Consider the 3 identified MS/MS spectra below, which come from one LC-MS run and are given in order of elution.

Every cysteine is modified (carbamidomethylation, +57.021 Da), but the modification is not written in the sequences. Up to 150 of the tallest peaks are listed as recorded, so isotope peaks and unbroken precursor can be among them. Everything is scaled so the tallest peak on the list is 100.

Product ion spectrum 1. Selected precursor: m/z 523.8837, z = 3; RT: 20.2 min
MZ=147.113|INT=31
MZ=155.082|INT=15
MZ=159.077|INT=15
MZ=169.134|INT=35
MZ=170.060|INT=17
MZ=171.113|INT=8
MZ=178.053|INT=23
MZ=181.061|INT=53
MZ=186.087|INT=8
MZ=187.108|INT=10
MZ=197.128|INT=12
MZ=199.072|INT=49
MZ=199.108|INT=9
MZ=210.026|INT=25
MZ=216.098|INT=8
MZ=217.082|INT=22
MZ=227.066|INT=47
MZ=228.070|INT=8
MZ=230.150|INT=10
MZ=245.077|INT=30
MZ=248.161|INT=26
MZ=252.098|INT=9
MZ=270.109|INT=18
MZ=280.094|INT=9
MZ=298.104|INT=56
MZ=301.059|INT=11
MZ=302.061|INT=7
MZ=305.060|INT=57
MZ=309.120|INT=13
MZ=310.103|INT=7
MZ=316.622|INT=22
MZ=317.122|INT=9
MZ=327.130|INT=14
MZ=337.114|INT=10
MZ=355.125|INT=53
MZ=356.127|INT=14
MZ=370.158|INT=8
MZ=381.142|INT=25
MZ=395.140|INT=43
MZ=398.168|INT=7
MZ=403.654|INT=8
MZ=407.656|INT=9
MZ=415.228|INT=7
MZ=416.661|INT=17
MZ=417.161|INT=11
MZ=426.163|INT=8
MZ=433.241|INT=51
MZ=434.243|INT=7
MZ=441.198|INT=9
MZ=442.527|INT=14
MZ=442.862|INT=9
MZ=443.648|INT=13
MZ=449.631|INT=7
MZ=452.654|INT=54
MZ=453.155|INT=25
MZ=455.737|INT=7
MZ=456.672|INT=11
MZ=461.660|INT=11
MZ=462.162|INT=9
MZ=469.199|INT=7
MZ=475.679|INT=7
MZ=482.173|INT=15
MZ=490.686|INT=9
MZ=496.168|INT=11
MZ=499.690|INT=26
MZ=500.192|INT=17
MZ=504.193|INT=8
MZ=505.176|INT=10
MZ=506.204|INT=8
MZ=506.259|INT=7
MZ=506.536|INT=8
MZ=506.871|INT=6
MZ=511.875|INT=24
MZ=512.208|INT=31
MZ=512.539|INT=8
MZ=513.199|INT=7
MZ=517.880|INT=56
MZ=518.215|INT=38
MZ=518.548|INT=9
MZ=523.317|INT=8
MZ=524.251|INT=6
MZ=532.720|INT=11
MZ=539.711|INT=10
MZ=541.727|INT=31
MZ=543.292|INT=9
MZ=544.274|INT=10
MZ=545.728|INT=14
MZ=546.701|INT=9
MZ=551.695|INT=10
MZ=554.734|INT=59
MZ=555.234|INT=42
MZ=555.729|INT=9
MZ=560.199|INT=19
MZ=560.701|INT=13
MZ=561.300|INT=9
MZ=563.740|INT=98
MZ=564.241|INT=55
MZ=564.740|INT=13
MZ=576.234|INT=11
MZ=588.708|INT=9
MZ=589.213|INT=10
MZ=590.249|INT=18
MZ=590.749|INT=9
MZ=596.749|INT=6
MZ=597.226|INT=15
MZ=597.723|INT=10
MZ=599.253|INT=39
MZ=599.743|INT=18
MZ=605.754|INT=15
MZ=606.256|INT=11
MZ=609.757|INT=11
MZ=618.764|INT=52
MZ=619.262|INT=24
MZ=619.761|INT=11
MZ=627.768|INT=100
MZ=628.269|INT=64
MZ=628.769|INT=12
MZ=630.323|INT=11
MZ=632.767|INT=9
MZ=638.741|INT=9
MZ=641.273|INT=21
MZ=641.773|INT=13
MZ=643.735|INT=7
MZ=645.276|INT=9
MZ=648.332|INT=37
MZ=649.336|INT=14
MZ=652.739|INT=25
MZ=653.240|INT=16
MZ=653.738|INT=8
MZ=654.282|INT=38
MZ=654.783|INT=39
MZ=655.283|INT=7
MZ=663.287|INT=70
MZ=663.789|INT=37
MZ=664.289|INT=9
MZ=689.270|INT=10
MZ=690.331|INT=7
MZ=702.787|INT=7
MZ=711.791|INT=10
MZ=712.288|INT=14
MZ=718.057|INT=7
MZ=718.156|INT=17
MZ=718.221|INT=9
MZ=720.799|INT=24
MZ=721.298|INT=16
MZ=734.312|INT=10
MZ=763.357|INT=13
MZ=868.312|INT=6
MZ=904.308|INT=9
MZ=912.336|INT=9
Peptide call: EDAGAPVEDSQGQTK and a calcium ion in place of two protons (+37.947 Da), position not fixed by the fragments
Certainty: 0.90
Protein: Secretogranin-1 (Chgb, P16014)
Explained peaks: 147.113 y1, 169.134 internal-PV-28, 186.087 internal-QG, 197.128 internal-PV, 216.098 internal-SQ, 217.082 a2, 227.066 b2-18, 228.070 b2-18 isotope, 230.150 y2-18, 245.077 b2, 248.161 y2, 298.104 b3-18, 355.125 b4-18, 356.127 b4-18 isotope, 415.228 y4-18, 426.163 b5-18, 433.241 y4, 434.243 y4 isotope, 442.527 y13^3, 442.862 y13^3 isotope, 456.672 y8-18^2, 506.204 y9-18^2, 517.880 p-18^3, 518.215 p-18^3 isotope, 518.548 p-18^3 2nd isotope, 543.292 y5-18, 544.274 y5-17, 554.734 y10-18^2, 555.234 y10-18^2 isotope, 561.300 y5, 563.740 y10^2, 564.241 y10^2 isotope, 564.740 y10^2 2nd isotope, 590.249 y11-18^2, 590.749 y11-18^2 isotope, 599.253 y11^2, 618.764 y12-18^2, 619.262 y12-18^2 isotope, 619.761 y12-18^2 2nd isotope, 627.768 y12^2, 628.269 y12^2 isotope, 628.769 y12^2 2nd isotope, 630.323 y6-18, 648.332 y6, 649.336 y6 isotope, 654.282 y13-18^2, 654.783 y13-18^2 isotope, 655.283 y13-18^2 2nd isotope, 663.287 y13^2, 663.789 y13^2 isotope, 664.289 y13^2 2nd isotope, 711.791 y14-18^2, 712.288 y14-17^2, 720.799 y14^2, 721.298 y14^2 isotope, 763.357 y7, 904.308 b9-18, 912.336 y8-18

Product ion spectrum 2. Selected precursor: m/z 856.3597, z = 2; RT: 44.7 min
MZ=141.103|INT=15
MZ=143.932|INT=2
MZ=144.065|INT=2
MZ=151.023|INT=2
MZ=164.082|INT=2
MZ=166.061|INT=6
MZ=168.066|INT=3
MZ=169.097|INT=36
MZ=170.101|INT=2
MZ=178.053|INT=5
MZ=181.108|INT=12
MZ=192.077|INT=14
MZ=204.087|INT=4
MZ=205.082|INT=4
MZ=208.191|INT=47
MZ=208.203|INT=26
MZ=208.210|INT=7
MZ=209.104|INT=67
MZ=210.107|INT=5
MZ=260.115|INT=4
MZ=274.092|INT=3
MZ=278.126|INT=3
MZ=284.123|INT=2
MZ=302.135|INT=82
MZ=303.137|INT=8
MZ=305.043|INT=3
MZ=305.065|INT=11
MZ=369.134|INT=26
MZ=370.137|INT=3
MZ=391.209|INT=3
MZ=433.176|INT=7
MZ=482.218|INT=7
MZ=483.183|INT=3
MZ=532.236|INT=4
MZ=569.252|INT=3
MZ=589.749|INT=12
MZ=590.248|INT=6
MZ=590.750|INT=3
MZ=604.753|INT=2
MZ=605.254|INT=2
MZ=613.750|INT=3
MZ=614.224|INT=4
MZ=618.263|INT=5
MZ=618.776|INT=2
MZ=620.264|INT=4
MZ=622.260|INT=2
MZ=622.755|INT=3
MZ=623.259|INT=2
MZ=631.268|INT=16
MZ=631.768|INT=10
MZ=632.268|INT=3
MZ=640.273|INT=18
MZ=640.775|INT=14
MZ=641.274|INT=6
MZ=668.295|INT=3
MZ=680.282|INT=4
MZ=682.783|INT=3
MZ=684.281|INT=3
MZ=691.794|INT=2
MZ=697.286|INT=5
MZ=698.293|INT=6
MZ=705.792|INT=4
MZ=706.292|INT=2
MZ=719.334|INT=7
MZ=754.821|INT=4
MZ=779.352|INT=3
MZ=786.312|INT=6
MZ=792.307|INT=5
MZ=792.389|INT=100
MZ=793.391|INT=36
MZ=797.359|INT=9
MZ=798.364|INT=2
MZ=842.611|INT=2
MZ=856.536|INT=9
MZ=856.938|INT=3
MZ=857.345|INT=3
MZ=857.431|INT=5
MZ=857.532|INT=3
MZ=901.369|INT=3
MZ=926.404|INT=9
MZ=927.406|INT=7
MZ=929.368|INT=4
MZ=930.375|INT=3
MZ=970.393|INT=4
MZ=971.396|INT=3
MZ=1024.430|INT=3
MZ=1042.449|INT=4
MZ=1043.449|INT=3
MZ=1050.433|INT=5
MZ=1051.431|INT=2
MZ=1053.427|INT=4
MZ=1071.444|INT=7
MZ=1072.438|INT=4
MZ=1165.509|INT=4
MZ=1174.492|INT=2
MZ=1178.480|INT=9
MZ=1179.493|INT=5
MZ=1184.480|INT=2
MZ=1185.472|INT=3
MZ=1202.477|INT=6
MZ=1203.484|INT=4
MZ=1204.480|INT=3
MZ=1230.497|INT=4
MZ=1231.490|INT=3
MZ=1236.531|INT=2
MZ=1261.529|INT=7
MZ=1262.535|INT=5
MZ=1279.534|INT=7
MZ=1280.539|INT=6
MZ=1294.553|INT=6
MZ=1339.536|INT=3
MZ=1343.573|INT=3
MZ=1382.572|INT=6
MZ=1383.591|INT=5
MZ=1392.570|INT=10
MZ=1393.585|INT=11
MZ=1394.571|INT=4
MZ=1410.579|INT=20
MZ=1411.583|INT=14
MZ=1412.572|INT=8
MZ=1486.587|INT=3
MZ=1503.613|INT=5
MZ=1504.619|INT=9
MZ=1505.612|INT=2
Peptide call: AHCLSEVEHDTMPAD
Certainty: 0.99
Monoisotopic mass: 1710.6978 Da | Matched intensity: 53% | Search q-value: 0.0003 | Protein: Albumin (Alb, P07724)
Explained peaks: 141.103 internal-PA-28, 169.097 internal-PA, 170.101 internal-PA isotope, 181.108 a2, 205.082 y2, 209.104 b2, 210.107 b2 isotope, 284.123 y3-18, 302.135 y3, 303.137 y3 isotope, 369.134 b3, 370.137 b3 isotope, 433.176 y4, 482.218 b4, 483.183 internal-EHDT, 532.236 b9^2, 569.252 b5, 589.749 b10^2, 590.248 b10^2 isotope, 590.750 b10^2 2nd isotope, 631.268 b11-18^2, 631.768 b11-18^2 isotope, 632.268 b11-18^2 2nd isotope, 640.273 b11^2, 640.775 b11^2 isotope, 641.274 b11^2 2nd isotope, 680.282 b6-18, 698.293 b6, 705.792 b12^2, 706.292 b12^2 isotope, 779.352 b7-18, 786.312 y7, 797.359 b7, 798.364 b7 isotope, 926.404 b8, 927.406 b8 isotope, 1178.480 b10, 1179.493 b10 isotope, 1230.497 y11, 1231.490 y11 isotope, 1261.529 b11-18, 1262.535 b11-18 isotope, 1279.534 b11, 1280.539 b11 isotope, 1343.573 y12, 1392.570 b12-18, 1393.585 b12-18 isotope, 1410.579 b12, 1411.583 b12 isotope, 1503.613 y13, 1504.619 y13 isotope, 1505.612 y13 2nd isotope

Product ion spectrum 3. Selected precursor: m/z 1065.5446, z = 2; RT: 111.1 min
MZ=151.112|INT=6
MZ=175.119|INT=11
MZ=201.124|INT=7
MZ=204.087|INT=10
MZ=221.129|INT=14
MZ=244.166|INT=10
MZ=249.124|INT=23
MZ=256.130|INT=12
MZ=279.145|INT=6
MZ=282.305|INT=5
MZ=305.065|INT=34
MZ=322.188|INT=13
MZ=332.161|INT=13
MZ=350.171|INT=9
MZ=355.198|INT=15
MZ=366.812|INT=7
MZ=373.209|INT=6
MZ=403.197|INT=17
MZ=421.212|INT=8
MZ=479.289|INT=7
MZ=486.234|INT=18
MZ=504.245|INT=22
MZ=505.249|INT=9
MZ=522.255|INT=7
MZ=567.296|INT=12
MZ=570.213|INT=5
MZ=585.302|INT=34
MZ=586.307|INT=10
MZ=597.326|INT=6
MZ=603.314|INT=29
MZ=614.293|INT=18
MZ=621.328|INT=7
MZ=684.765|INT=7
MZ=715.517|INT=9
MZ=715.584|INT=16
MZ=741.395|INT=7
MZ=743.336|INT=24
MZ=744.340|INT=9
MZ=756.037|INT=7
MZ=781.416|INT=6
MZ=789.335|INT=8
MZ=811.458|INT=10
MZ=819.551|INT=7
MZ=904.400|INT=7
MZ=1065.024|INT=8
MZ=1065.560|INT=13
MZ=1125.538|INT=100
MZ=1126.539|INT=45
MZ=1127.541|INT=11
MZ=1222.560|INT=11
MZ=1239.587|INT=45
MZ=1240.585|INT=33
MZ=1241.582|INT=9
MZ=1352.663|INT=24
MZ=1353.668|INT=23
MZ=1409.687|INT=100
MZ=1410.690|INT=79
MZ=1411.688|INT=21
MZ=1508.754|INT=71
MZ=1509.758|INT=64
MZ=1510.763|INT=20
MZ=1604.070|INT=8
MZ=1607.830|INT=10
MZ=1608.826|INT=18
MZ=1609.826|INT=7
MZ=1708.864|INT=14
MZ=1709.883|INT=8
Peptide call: TFTATVVGLNPWVEYEFR selected as M+1
Certainty: 0.99
Monoisotopic mass: 2128.0629 Da | Matched intensity: 75% | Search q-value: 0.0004 | Protein: Contactin-4 (Cntn4, Q69Z26)
Explained peaks: 175.119 y1, 201.124 internal-TV, 221.129 a2, 249.124 b2, 322.188 y2, 332.161 b3-18, 350.171 b3, 373.209 internal-TATV, 403.197 b4-18, 421.212 b4, 504.245 b5-18, 505.249 b5-18 isotope, 522.255 b5, 603.314 b6-18, 614.293 y4, 621.328 b6, 743.336 y5, 744.340 y5 isotope, 1125.538 y8, 1126.539 y8 isotope, 1127.541 y8 2nd isotope, 1222.560 y9-17, 1239.587 y9, 1240.585 y9 isotope, 1241.582 y9 2nd isotope, 1352.663 y10, 1353.668 y10 isotope, 1409.687 y11, 1410.690 y11 isotope, 1411.688 y11 2nd isotope, 1508.754 y12, 1509.758 y12 isotope, 1510.763 y12 2nd isotope, 1607.830 y13, 1608.826 y13 isotope, 1609.826 y13 2nd isotope, 1708.864 y14

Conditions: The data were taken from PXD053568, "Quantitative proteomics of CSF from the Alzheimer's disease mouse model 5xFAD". Species sampled: Mus musculus. Conditions of this sample: material: cerebrospinal fluid. Proteins were cut into peptides with trypsin. Measured on Q Exactive HF (HCD).